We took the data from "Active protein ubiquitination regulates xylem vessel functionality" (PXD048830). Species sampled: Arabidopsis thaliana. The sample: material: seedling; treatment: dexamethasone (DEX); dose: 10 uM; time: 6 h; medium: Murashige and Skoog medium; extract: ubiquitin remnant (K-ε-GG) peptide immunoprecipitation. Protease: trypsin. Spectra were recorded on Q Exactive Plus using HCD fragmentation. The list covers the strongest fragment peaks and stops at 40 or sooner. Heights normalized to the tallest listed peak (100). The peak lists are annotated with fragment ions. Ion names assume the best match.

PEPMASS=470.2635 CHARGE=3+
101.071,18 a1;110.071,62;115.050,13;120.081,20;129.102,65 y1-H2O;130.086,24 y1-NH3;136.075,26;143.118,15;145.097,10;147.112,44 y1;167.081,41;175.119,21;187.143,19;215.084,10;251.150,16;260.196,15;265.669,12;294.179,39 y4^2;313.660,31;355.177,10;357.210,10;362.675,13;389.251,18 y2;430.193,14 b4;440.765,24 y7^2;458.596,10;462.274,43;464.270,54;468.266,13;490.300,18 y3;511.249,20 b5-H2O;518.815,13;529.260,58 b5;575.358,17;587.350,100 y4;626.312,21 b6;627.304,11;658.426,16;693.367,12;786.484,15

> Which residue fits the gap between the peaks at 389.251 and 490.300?
A residue mass of 101.048, that of threonine (T), matches the observed gap of 101.049.

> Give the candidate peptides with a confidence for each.
#1 QTEAVPPVPTK[+114.0429]K 99%

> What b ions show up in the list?
b4, b5 and b6.

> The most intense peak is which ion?
Peak m/z 587.350 -> y4: the last 4 residues (PTKK), charge 1+.